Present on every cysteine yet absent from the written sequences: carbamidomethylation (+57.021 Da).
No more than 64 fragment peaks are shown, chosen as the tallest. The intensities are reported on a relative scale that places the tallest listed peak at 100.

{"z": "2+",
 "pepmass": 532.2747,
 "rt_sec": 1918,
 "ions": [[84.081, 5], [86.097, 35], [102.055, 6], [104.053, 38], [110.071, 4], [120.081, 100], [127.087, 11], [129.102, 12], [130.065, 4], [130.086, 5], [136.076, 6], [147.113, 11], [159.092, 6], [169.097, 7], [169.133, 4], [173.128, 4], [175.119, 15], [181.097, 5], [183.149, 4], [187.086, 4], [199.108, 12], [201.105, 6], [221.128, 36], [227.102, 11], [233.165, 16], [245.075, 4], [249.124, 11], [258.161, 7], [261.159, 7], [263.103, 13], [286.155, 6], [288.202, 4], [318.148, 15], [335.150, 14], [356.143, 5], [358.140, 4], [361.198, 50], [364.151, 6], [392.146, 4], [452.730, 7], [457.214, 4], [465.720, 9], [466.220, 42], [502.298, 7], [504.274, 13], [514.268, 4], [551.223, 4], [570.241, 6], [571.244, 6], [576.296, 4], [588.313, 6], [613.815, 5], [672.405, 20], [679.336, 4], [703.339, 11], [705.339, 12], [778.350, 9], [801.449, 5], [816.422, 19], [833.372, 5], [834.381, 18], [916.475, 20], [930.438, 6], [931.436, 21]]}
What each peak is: y1 at 147.113; y4 at 502.298; y6 at 672.405; y7 at 801.449; y8 at 916.475; b2 at 263.103; b3 at 392.146; y1-H2O at 129.102; y1-NH3 at 130.086; a3 at 364.151; imm. K-NH3 at 84.081; imm. L/I at 86.097; imm. E at 102.055; imm. F at 120.081
Interpretation: FN(+0.98)EGLNQLK (moderate)
Measured neutral mass: 1062.535 Da

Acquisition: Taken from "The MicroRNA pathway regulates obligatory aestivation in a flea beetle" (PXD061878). The sample was obtained from Psylliodes chrysocephalus. The sample: material: whole body, adult females (pool of 4). For digestion, trypsin was used. Instrument: Q Exactive, HCD.